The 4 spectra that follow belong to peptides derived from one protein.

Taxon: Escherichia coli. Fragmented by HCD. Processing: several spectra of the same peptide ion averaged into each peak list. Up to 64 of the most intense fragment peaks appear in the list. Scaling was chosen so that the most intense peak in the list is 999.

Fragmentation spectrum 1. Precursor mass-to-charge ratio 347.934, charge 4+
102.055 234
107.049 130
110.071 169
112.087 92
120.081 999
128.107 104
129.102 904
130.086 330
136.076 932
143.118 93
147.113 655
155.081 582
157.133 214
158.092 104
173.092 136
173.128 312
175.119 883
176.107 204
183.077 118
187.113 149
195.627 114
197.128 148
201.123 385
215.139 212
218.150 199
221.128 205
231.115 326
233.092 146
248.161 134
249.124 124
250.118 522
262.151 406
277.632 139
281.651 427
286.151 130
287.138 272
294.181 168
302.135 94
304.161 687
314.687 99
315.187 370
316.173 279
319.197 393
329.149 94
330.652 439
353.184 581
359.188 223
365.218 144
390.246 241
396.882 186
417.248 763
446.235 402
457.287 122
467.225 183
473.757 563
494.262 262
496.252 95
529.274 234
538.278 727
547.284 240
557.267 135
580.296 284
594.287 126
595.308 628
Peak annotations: 102.055: a1, 112.087: immonium R-17, 158.092: y1-17, 173.092: a2, 175.119: y1, 183.077: b2-18, 187.113: y3-17^2, 195.627: y3^2, 262.151: y2, 281.651: y5^2, 316.173: y8^3, 330.652: y6-17^2, 359.188: y9^3, 390.246: y3, 396.882: y10^3, 473.757: y8^2, 529.274: y9-18^2, 538.278: y9^2
Leading candidate: EALELRDGDKSR, probability 0.99

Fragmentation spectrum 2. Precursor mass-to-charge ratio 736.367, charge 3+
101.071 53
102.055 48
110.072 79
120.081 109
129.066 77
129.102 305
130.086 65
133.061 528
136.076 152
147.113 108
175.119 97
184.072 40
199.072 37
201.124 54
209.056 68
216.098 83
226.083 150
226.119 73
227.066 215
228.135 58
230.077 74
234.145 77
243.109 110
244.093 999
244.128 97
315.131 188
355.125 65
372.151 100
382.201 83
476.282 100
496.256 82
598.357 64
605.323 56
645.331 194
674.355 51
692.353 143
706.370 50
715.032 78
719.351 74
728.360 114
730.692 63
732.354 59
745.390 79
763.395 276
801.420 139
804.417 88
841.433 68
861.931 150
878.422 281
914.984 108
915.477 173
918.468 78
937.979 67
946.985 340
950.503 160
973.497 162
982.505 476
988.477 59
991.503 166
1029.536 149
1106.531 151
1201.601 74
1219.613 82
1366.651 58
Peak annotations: 101.071: immonium Q, 102.055: immonium E, 129.066: int(AG), 129.102: y1-18, 130.086: y1-17, 147.113: y1, 216.098: a2, 226.083: b2-18, 227.066: b2-17, 234.145: y2, 244.093: b2, 244.128: int(DK), 315.131: b3, 355.125: b4-17, 372.151: b4, 382.201: y7^2, 476.282: y4, 496.256: y9^2, 605.323: y5, 706.370: y6, 715.032: precursor-64^3, 728.360: b7, 730.692: precursor-17^3, 745.390: y7-18, 763.395: y7, 804.417: y14^2, 841.433: b8, 861.931: y15^2, 878.422: y8, 914.984: y17-64^2, 915.477: y17-64^2 isotope, 918.468: y16^2, 937.979: y17-18^2, 946.985: y17^2, 950.503: y18-64^2, 973.497: y9-18, 982.505: y18^2, 988.477: b9, 991.503: y9, 1106.531: y10, 1201.601: y11-18, 1219.613: y11, 1366.651: y12
Leading candidate: DQAGIDKIM(+15.99)IDLDGTENKSK, probability 0.99

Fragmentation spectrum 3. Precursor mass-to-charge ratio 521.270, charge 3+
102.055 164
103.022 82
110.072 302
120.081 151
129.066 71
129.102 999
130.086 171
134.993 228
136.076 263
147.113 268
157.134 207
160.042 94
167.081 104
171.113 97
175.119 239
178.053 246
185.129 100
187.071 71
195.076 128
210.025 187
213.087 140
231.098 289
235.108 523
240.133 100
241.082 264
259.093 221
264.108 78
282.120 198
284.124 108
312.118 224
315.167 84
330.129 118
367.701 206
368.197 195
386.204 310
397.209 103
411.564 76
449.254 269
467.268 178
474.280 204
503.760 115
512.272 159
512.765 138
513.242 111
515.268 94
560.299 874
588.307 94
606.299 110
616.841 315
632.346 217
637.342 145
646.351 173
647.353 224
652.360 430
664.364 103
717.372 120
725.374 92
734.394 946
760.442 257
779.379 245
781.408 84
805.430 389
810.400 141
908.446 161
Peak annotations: 102.055: a1, 129.102: y1-18, 130.086: y1-17, 136.076: immonium Y, 147.113: y1, 157.134: int(AL-28), 171.113: int(LG), 185.129: int(AL), 187.071: int(GE), 231.098: a2, 241.082: b2-18, 259.093: b2, 312.118: b3-18, 315.167: int(GEK), 330.129: b3, 367.701: y6^2, 368.197: y6^2 isotope, 386.204: int(GEKA), 411.564: y11^3, 467.268: y8^2, 474.280: y4, 515.268: precursor-18^3, 560.299: y10^2, 616.841: y11^2, 637.342: y5, 652.360: y12^2, 717.372: y6-17, 734.394: y6, 781.408: precursor^2, 805.430: y7, 810.400: b8-18
Leading candidate: EEALGEKAPYNGRK, probability 0.99

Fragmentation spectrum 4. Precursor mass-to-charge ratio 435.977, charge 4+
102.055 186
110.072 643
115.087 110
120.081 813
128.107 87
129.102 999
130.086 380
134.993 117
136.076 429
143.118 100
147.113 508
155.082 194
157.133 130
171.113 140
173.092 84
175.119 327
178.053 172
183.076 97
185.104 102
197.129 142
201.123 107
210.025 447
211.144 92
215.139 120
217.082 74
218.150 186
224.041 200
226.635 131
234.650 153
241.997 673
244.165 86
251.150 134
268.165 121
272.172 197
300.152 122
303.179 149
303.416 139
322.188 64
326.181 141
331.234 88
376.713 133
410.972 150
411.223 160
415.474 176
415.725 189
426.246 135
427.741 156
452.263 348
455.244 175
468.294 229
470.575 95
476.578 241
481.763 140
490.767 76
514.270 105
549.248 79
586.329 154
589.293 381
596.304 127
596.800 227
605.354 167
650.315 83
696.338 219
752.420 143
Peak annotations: 102.055: a1, 110.072: immonium H, 120.081: immonium F, 129.102: y1-18, 130.086: y1-17, 147.113: y1, 173.092: a2, 183.076: b2-18, 201.123: y2-17, 217.082: int(SE), 218.150: y2, 226.635: b4-18^2, 234.650: y4^2, 251.150: int(HL), 300.152: b5-18^2, 303.179: y5^2, 322.188: int(HLA), 331.234: y3, 376.713: y6^2, 426.246: y7^2, 452.263: b4-18, 468.294: y4, 476.578: y12^3, 481.763: y8-18^2, 490.767: y8^2, 514.270: y13^3, 605.354: y5, 752.420: y6
Leading candidate: EAIRM(+15.99)GSEVFHHLAK, probability 0.99

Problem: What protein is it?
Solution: Enolase (eno, P0A6P9).

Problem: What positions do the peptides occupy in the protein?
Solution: EALELRDGDKSR (47-58), DQAGIDKIMIDLDGTENKSK (86-105), EAIRMGSEVFHHLAK (181-195), EEALGEKAPYNGRK (413-426).

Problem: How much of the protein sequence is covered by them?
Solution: 14% coverage, from 61 of 432 residues.